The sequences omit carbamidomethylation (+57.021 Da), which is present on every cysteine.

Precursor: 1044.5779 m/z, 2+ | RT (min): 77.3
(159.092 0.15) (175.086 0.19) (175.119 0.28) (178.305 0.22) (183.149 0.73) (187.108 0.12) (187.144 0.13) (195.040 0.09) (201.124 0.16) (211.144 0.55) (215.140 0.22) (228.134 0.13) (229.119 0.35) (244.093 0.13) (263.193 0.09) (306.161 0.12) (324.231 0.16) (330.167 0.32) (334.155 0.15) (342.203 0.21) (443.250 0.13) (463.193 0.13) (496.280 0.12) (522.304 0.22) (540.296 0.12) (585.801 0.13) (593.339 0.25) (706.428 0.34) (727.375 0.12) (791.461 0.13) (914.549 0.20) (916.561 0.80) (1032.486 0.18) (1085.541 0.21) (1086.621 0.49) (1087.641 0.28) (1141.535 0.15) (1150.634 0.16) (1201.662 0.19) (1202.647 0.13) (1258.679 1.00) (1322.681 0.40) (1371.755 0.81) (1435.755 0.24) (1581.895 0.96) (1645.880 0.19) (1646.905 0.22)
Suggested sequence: IDLTPILGDSM[Oxidation]PILASFLR
Reliability: 99%
Mass error: +3.6 ppm
Bond coverage: 12 of 18
Annotation:
ion	m/z
y1	175.119
a2	201.124
b2	229.119
int PIL	324.231
int DLT	330.167
b3	342.203
b4	443.250
int PILGD	496.280
y4	522.304
b5	540.296
y5	593.339
y6	706.428
y8	916.561
y10	1150.634
y11-CH4SO	1201.662
y12-CH4SO	1258.679
y12	1322.681
y13	1435.755
y15-CH4SO	1581.895
y15	1645.880

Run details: Recorded for this sample: organism: Diploria labyrinthiformis; material: coral nubbin (tissue with skeleton). Peptides were generated by digestion with trypsin. Instrument = Orbitrap Fusion Lumos.